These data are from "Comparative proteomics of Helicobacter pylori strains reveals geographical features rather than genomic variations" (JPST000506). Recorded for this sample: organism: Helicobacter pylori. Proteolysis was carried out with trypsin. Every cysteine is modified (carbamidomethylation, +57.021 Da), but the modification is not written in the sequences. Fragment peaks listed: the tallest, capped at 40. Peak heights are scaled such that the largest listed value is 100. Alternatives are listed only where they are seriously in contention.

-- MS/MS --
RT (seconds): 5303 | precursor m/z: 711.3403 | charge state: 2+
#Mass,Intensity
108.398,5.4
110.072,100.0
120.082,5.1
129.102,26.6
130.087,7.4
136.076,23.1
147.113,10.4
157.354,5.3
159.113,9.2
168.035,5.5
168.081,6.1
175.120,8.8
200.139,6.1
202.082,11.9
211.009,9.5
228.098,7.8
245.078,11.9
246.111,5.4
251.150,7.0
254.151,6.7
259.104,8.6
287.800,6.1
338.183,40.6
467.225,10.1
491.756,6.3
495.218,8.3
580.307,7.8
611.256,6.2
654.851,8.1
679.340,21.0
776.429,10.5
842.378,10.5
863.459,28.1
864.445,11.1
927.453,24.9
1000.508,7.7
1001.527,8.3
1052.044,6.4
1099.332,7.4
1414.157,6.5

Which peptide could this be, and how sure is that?
DEIHSM(+15.99)IIEYR (99%)

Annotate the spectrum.
110.07: imm. H
338.18: y(2)
863.46: y(7)-CH4SO
927.45: y(7)
136.08: imm. Y
679.34: prec-CH4SO^2
245.08: b(2)
776.43: y(6)-CH4SO
842.38: b(7)
467.23: y(3)
175.12: y(1)
495.22: b(4)
580.31: y(4)
251.15: internal-IH

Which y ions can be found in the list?
y1, y2, y3, y4 and y7.